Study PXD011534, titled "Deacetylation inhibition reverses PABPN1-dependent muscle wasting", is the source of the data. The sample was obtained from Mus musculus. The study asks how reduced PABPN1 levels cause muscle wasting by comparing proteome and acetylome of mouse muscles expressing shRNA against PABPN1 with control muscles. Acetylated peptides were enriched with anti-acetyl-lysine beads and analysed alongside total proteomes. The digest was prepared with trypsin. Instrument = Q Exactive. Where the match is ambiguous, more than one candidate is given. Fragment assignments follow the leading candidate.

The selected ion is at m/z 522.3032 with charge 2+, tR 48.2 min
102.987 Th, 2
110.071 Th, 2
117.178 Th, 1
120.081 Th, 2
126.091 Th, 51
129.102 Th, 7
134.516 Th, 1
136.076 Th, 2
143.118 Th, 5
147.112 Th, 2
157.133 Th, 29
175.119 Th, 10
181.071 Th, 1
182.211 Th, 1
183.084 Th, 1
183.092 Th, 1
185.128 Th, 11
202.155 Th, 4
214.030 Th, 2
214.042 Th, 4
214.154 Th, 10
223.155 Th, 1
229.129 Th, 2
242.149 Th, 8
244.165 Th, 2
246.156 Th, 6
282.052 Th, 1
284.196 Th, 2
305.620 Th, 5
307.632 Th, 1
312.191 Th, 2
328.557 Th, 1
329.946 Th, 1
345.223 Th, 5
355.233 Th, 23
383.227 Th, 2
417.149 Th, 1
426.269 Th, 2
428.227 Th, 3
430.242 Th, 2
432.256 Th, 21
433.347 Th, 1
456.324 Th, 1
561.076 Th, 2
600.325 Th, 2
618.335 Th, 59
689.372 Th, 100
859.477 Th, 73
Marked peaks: 175.119 is y1, 246.156 is y2, 345.223 is y3, 432.256 is y4, 618.335 is y5, 689.372 is y6, 859.477 is y7, 430.242 is y7++, 185.128 is b2, 355.233 is b3, 426.269 is b4, 229.129 is y2-NH3, 600.325 is y5-H2O, 157.133 is a2, 214.154 is int K[Acetyl]A-CO, 242.149 is int K[Acetyl]A, 284.196 is int LK[Acetyl], 428.227 is int K[Acetyl]AW, 126.091 is imm. K(ac)-NH3, 143.118 is imm. K(ac)
Likeliest peptide: ALK[Acetyl]AWSVAR
How sure: almost certain
Modifications: acetylation on K3 | Error: -0.5 ppm | Matched intensity: 88% | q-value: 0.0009 | Taxon: Bos taurus | Order not fixed by the main ion series: A1-L2